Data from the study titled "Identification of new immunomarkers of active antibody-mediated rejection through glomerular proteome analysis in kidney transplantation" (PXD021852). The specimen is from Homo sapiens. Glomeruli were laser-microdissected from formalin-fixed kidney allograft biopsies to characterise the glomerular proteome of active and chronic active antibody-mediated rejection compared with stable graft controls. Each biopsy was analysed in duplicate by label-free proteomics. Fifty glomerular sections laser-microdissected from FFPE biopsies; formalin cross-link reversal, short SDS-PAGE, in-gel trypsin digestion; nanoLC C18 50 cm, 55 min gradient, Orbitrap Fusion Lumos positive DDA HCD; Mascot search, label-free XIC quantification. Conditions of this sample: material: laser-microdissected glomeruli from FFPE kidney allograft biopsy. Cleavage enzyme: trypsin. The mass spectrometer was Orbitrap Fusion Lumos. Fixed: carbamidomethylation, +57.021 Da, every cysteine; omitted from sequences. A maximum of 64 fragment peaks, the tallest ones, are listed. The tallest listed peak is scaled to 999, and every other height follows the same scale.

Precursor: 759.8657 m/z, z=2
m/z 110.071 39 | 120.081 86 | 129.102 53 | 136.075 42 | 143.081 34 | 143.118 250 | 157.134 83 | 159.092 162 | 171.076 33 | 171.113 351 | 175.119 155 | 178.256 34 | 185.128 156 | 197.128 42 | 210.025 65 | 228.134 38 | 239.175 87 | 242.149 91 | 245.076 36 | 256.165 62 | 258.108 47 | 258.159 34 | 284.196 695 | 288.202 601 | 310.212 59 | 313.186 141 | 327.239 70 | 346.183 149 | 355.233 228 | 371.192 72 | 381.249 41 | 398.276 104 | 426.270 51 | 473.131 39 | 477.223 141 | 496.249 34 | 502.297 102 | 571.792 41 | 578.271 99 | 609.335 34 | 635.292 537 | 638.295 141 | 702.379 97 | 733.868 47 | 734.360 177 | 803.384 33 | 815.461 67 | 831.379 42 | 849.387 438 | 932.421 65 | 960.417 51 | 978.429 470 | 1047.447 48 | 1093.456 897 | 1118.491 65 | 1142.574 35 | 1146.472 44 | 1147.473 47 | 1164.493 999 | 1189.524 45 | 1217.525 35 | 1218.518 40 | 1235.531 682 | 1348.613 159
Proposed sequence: GILAADES[Formyl]VGTMGNR
How sure: 90%
Chemical formula: C61H103N19O24S; Calculated monoisotopic mass: 1517.7144 Da; Mass error: +1.6 ppm; Explained intensity: 74%; Bonds covered: 12 of 14; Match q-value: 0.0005; Protein: Fructose-bisphosphate aldolase B (ALDOB, P05062); Residues: 29-43; Order taken from the database: G1-I2, G13-N14
Fragment matches: 143.081 [internal-AA]; 143.118 [a2]; 157.134 [internal-LA-CO]; 171.113 [b2]; 175.119 [y1]; 185.128 [internal-LA]; 245.076 [internal-DE]; 256.165 [internal-LAA]; 258.108 [internal-AAD]; 284.196 [b3]; 327.239 [a4]; 346.183 [y3]; 355.233 [b4]; 371.192 [internal-LAAD]; 398.276 [a5]; 426.270 [b5]; 477.223 [y4]; 578.271 [y5]; 635.292 [y6]; 734.360 [y7]; 831.379 [y8-H2O]; 849.387 [y8]; 960.417 [y9-H2O]; 978.429 [y9]; 1093.456 [y10]; 1147.473 [y11-NH3]; 1164.493 [y11]; 1217.525 [y12-H2O]; 1218.518 [y12-H2O 13C]; 1235.531 [y12]; 1348.613 [y13]